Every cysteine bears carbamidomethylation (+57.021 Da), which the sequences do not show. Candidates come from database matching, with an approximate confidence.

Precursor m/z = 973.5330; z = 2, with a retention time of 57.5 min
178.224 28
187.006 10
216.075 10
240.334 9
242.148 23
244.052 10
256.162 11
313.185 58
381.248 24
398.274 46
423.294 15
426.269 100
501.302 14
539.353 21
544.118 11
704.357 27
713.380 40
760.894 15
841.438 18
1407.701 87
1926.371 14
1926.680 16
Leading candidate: GLAALIPTGPVDGAPDGLSPK 0.90
Mass error: -0.3 ppm | Cleavages seen: 7 of 20 | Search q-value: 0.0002 | Source protein: Chromosome-partitioning protein parB (parB, I7GC04) | Location: 14-34 | Neutral mass: 1945.051 Da
Assignments:
* 242.148 = b3
* 256.162 = LAA internal
* 313.185 = b4
* 398.274 = a5
* 426.269 = b5
* 501.302 = y5
* 539.353 = b6
* 704.357 = y15(2+)
* 713.380 = y7
* 760.894 = y16(2+)
* 841.438 = y9
* 1407.701 = y15

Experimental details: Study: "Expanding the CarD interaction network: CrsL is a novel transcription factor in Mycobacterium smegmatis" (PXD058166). The biological source of the sample is Mycolicibacterium smegmatis. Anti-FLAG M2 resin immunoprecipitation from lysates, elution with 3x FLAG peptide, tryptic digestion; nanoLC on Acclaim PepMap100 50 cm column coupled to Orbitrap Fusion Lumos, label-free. Experimental condition: material: cells; genotype: CarD-FLAG; treatment: anhydrotetracycline induction; dose: 1 ng/mL anhydrotetracycline; time: stationary phase (24 h); medium: Middlebrook 7H9 with 0.2% glycerol and 0.05% Tween 80; extract: anti-FLAG immunoprecipitation eluate. The sample was digested using trypsin. Instrument used: Orbitrap Fusion Lumos. Fragmentation used: HCD.